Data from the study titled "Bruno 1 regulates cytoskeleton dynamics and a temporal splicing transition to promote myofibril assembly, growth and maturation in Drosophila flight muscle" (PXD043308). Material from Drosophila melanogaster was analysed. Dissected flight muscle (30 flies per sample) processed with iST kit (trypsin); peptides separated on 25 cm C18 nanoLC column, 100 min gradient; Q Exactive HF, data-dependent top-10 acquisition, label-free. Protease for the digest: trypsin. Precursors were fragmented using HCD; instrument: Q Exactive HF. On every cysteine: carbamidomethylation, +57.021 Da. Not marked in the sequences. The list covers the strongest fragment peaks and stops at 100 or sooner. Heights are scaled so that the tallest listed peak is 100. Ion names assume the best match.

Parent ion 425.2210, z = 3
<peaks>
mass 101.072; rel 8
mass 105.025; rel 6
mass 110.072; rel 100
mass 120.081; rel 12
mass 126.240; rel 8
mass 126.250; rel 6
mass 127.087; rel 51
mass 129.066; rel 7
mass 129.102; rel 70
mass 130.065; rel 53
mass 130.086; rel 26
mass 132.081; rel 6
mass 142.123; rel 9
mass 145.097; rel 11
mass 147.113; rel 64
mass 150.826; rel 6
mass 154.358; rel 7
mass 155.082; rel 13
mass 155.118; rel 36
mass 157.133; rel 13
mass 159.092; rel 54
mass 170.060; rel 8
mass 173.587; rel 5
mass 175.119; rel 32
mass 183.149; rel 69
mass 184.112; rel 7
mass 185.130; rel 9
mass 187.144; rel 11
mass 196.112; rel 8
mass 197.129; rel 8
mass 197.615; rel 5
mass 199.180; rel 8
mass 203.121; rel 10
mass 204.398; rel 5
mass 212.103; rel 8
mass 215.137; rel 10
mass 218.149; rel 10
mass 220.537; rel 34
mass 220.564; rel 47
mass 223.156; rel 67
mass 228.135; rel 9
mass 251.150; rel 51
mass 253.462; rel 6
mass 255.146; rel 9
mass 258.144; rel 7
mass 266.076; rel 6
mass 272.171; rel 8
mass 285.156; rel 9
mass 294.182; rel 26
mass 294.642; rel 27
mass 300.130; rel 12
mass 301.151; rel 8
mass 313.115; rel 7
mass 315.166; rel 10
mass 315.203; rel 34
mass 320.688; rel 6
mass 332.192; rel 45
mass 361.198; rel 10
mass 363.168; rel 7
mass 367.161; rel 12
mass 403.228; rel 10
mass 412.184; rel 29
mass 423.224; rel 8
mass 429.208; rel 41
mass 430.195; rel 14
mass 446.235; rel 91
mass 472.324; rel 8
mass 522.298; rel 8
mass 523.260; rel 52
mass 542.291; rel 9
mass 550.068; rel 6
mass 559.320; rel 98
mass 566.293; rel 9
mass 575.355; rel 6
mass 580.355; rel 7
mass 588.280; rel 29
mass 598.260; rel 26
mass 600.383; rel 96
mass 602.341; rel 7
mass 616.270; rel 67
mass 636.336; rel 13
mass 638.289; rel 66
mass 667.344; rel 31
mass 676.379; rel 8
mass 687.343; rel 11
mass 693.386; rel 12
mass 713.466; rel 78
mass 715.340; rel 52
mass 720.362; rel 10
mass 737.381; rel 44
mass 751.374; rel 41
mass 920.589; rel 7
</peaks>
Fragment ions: 147.113 = y1 +K; 332.192 = y3 +GQ; 446.235 = y4 +N; 559.320 = y5 +I; 301.151 = b3 +KGD; 430.195 = b4 +E; 616.270 = b5 +W; 715.340 = b6 +V; 129.102 = y1-H2O; 130.086 = y1-NH3; 258.144 = y2-NH3; 315.166 = y3-NH3; 429.208 = y4-NH3; 542.291 = y5-NH3; 412.184 = b4-H2O; 598.260 = b5-H2O; 300.130 = b5-NH3(2+); 588.280 = a5; 687.343 = a6; 285.156 = internal-ING; 101.072 = Imm-Q; 159.092 = Imm-W
Candidate: KGDEWVINGQK
Conf.: 99%
Chemical formula: C56H88N16O18
Theoretical neutral mass: 1272.6463 Da
Error: -4.0 ppm
Backbone bonds with an ion: 7 of 10
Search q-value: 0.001
Organism: Drosophila melanogaster
Precursor neutral mass: 1272.641 Da
Order taken from the database: K1-D3, G9-Q10